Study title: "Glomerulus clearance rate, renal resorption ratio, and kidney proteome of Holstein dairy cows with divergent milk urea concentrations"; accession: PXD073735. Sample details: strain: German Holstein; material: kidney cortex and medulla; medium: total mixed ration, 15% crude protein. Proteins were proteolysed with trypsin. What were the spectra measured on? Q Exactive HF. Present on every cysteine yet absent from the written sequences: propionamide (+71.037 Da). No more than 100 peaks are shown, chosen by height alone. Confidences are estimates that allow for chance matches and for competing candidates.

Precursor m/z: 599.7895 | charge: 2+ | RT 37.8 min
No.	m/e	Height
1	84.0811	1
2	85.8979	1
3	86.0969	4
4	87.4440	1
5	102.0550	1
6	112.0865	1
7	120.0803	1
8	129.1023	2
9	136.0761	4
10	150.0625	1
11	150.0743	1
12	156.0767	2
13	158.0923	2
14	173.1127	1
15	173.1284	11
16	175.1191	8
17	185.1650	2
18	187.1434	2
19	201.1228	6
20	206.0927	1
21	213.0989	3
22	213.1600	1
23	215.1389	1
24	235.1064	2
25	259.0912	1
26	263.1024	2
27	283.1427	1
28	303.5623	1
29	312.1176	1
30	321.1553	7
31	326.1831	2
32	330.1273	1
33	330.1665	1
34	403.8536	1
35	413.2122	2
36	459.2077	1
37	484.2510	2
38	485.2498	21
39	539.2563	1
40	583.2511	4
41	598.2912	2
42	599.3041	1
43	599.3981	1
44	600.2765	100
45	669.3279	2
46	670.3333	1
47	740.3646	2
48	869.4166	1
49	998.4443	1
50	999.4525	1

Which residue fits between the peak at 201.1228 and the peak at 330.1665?
Observed difference: 129.0437. Matching residue: glutamate (E). Residue mass: 129.0426.

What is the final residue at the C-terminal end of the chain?
That is histidine (H).

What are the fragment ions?
y1 156.0767
y2 213.0989
y3 326.1831
y4 413.2122
y5 484.2510
y7 669.3279
y8 740.3646
y9 869.4166
y10 998.4443
b2 201.1228
b3 330.1665
b4 459.2077
a2 173.1284
int EEA-H2O 312.1176
int EEA 330.1273
imm. L/I 86.0969
imm. E 102.0550
y7 iso1 670.3333
y10 iso1 999.4525

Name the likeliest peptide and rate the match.
SLEEAANASLGH (prob. 99%)

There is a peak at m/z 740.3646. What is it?
The peak at m/z 740.3646 comes from y8, that is, the last 8 residues (AANASLGH), charge 1+.

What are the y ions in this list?
y1, y2, y3, y4, y5, y7, y8, y9 and y10.

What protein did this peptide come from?
Isoaspartyl peptidase/L-asparaginase (ASRGL1, Q32LE5), residues 243 to 254.

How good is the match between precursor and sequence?
Expected m/z 599.7886; deviation +1.6 ppm.